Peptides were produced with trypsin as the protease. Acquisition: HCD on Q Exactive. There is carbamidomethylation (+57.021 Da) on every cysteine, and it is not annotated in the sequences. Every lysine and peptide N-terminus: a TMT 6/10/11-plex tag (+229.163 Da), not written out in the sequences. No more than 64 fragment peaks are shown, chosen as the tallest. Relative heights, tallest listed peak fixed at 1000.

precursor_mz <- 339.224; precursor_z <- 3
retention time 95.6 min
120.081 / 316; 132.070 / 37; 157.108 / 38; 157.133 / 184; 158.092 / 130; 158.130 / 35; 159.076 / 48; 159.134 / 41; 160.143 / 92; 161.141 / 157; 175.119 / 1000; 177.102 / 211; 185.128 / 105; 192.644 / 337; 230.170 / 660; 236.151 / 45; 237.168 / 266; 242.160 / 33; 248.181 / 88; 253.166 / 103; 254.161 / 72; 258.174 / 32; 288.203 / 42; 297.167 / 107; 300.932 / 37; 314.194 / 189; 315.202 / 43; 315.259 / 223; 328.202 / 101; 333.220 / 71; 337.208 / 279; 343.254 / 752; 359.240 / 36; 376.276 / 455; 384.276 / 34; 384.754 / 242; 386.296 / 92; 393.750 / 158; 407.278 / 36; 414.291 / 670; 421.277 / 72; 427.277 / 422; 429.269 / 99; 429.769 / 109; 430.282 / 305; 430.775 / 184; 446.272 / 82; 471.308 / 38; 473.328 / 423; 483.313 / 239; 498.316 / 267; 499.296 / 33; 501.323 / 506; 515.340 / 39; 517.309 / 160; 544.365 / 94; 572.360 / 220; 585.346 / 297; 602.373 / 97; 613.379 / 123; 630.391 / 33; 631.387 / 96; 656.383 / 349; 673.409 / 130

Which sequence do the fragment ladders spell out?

From precursor m/z 339.224 and charge 3+, the neutral mass comes to 1014.650 Da.

y ladder from the C-terminus, baseline water + proton = 19.018:
y1 175.119: +156.101 = R
y? 515.340: +340.221 = residues left unassigned
y? 602.373: +87.033 = S
y? 673.409: +71.036 = A
Beyond the last y ion, up to the whole peptide (MH+): 342.25 = L/I with the terminal +229.16

Take a proton (1.007) as the start and read the b series from the N-terminus:
b1 343.254: +342.247 = L/I with the terminal +229.16
b2 414.291: +71.037 = A
b3 501.323: +87.032 = S
b4 572.360: +71.037 = A
Step from the last b ion to MH+ less water: 425.29 = residues left unassigned

Joining the ladders at b 572.360 and y 175.119: 269.19 = possibly L/I + R

These steps get as far as LASA[269.19 Da]R, leaving the gaps open. Each L may be isoleucine.

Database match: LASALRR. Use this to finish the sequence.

- LR: calculated 269.185, observed 269.19
Calculated mass 1014.650 Da; observed 1014.650 Da.

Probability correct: 0.99
Identified fragments:
y1+ 175.119
y4+ 515.340
y4++ 258.174
y5+ 602.373
y6+ 673.409
y6++ 337.208
b1+ 343.254
b2+ 414.291
b3+ 501.323
b4+ 572.360
b6++ 421.277
y1-H2O+ 157.108
y1-NH3+ 158.092
y2-NH3+ 314.194
y3-NH3+ 427.277
y4-NH3+ 498.316
y5-NH3+ 585.346
y6-NH3+ 656.383
y6-H2O++ 328.202
b3-H2O+ 483.313
a1+ 315.259
a2+ 386.296
a3+ 473.328
a4+ 544.365
precursor-H2O+++ 333.220
int(AL-CO) 157.133
int(AS) 159.076
int(AL) 185.128
whole tag 230.170